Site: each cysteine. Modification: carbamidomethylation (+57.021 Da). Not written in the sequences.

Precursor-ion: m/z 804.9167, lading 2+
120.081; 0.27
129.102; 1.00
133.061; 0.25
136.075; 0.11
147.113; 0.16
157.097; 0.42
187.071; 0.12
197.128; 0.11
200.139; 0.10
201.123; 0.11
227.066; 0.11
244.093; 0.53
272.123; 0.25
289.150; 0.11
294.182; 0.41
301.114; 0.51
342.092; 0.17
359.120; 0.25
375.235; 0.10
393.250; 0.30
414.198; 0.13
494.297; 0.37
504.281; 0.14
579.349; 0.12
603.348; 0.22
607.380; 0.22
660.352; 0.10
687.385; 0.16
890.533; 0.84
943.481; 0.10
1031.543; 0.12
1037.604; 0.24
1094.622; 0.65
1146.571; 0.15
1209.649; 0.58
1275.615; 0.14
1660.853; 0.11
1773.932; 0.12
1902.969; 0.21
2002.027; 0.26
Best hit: GVDQDGFSPVLTVFK
Posterior probability: 0.99
Modifications: none | Chemical formula: C74H113N17O23 | Explained intensity: 70% | Backbone bonds with an ion: 11 of 14 | From protein: TCTP domain-containing protein (NEMVEDRAFT_v1g132059, A7SUA9) | Location: 123-137 | Taxon: Nematostella vectensis | Order taken from the database: G1-V2, S8-V10
Annotated peaks: 129.10 is a_2, 890.53 is y_8, 1094.62 is y_10, 1209.65 is y_11, 244.09 is int DQ, 301.11 is int QDG, 157.10 is b_2, 294.18 is y_2, 494.30 is y_4, 393.25 is y_3, 120.08 is F immonium, 272.12 is b_3, 359.12 is int DQD, 1037.60 is y_9, 607.38 is y_5, 147.11 is y_1, 201.12 is int TV, 197.13 is int PV, 660.35 is y_12-H2O 2+

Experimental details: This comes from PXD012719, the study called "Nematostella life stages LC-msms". Species of origin: Nematostella vectensis. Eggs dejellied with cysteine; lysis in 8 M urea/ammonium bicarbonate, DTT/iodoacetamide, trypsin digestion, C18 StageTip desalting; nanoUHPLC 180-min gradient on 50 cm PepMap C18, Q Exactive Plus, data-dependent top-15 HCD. Proteins were proteolysed with trypsin. These are deconvoluted peaks, so an ion of higher charge, the precursor included, can appear at its 1+ m/z.